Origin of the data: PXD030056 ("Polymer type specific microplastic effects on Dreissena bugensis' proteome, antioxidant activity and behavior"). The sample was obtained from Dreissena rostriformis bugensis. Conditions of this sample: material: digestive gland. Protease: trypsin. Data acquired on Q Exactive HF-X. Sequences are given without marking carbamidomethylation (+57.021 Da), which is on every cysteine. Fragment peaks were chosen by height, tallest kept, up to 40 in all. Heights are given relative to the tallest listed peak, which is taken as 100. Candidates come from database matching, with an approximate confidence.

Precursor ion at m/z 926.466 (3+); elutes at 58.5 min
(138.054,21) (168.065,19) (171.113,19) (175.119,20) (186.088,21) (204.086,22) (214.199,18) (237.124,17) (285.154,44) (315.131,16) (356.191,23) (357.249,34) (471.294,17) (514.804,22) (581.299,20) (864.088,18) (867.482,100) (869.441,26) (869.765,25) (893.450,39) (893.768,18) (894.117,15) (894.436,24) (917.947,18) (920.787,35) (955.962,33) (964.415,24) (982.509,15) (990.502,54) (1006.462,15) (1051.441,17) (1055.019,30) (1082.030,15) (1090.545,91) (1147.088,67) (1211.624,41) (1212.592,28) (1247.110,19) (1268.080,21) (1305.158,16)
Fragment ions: 175.12 is y1+ | 867.48 is y8+ | 982.51 is y9+ | 869.44 is y15++ | 990.50 is y17++ | 1055.02 is y18++ | 1090.55 is y19++ | 1147.09 is y20++ | 1211.62 is y21++ | 1247.11 is y22++ | 869.77 is y23+++ | 893.45 is y24+++ | 171.11 is b2+ | 285.15 is b3+ | 356.19 is b4+ | 955.96 is b17++ | 917.95 is y16-NH3++ | 1082.03 is y19-NH3++ | 581.30 is b6-NH3+ | 920.79 is prec-NH3+++ | 186.09 is internal-AN | 315.13 is internal-NAE
Proposed peptide: VANAELAEKNNNLEREN(deam)GHLSGQLR, 0.90
Modified residues: deamidation on N17
Chemical formula: C114H189N39O42
Theoretical neutral mass: 2776.3852 Da
Intensity explained: 68%
Cleavages seen: 12 of 24
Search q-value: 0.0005
Precursor neutral mass: 2776.376 Da
Order not shown by the fragments: K9-N10, N11-E16, G18-L24